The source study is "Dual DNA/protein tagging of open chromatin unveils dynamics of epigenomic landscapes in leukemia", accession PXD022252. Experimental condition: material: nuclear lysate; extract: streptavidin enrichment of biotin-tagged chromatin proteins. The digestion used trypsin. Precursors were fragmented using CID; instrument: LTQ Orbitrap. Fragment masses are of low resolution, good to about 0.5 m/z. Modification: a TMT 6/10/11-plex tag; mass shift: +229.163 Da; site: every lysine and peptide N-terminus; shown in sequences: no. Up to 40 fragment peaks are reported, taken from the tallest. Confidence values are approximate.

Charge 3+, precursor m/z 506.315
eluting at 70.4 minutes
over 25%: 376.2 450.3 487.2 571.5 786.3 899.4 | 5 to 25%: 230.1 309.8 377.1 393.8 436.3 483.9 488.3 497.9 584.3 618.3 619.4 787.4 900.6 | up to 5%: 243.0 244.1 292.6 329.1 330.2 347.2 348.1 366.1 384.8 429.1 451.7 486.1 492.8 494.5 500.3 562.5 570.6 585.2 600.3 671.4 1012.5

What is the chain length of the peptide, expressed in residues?
Length: 9 residues.

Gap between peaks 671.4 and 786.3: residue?
A difference of 114.9 is observed; it matches aspartate (D), residue mass 115.0.

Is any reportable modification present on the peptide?
None.

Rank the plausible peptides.
* QLLSDLIEK (very strong)

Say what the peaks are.
b6++	450.3
b6+	899.4
y1+	376.2
y2-H2O+	487.2
b8++	571.5
b5+	786.3
b6+ iso1	900.6
y3+	618.3
y3++	309.8
b5+ iso1	787.4
b5++	393.8
b7-H2O++	497.9
y2-H2O+ iso1	488.3
y1+ iso1	377.1
b3+	584.3
y3+ iso1	619.4
b8-H2O++	562.5
b7+	1012.5
a1+	330.2
b4+	671.4
b3+ iso1	585.2